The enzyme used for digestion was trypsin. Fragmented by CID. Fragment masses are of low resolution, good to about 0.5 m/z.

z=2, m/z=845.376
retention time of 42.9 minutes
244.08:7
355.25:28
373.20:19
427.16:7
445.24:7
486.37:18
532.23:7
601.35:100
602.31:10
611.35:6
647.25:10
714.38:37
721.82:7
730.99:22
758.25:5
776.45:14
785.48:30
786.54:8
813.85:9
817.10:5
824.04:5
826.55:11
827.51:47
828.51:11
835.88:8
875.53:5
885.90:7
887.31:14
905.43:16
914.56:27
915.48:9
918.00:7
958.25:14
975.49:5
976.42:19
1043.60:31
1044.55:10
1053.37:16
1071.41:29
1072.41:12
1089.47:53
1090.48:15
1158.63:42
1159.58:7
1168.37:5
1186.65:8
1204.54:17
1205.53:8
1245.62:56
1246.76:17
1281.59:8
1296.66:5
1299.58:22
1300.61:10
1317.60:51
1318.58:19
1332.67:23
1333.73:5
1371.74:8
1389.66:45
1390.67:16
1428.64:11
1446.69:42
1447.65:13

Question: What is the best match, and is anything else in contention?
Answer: GGDAGSSDEEAIDIEPK (confidence 99%)

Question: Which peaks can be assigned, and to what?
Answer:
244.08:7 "y2"
355.25:28 "y3-H2O"
373.20:19 "y3"
427.16:7 "b6-H2O"
445.24:7 "b6"
486.37:18 "y4"
532.23:7 "b7"
601.35:100 "y5"
602.31:10 "y5 isotope"
611.35:6 "?"
647.25:10 "b8"
714.38:37 "y6"
721.82:7 "?"
730.99:22 "y14++"
758.25:5 "b9-H2O"
776.45:14 "b9"
785.48:30 "y7"
786.54:8 "y7 isotope"
813.85:9 "?"
817.10:5 "y16++"
824.04:5 "?"
826.55:11 "?"
827.51:47 "?"
828.51:11 "?"
835.88:8 "?"
875.53:5 "?"
885.90:7 "?"
887.31:14 "b10-H2O"
905.43:16 "b10"
914.56:27 "y8"
915.48:9 "y8 isotope"
918.00:7 "?"
958.25:14 "?"
975.49:5 "?"
976.42:19 "b11"
1043.60:31 "y9"
1044.55:10 "y9 isotope"
1053.37:16 "?"
1071.41:29 "b12-H2O"
1072.41:12 "b12-H2O isotope"
1089.47:53 "b12"
1090.48:15 "b12 isotope"
1158.63:42 "y10"
1159.58:7 "y10 isotope"
1168.37:5 "?"
1186.65:8 "b13-H2O"
1204.54:17 "b13"
1205.53:8 "b13 isotope"
1245.62:56 "y11"
1246.76:17 "y11 isotope"
1281.59:8 "?"
1296.66:5 "?"
1299.58:22 "b14-H2O"
1300.61:10 "b14-H2O isotope"
1317.60:51 "b14"
1318.58:19 "b14 isotope"
1332.67:23 "y12"
1333.73:5 "y12 isotope"
1371.74:8 "y13-H2O"
1389.66:45 "y13"
1390.67:16 "y13 isotope"
1428.64:11 "b15-H2O"
1446.69:42 "b15"
1447.65:13 "b15 isotope"

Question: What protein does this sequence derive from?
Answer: Methionine--tRNA ligase (metG, A0A1M5ZXV0, Butyrivibrio fibrisolvens), residues 564 to 580.

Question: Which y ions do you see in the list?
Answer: y2, y3, y4, y5, y6, y7, y8, y9, y10, y11, y12, y13, y14 and y16.

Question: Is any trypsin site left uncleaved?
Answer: No missed sites.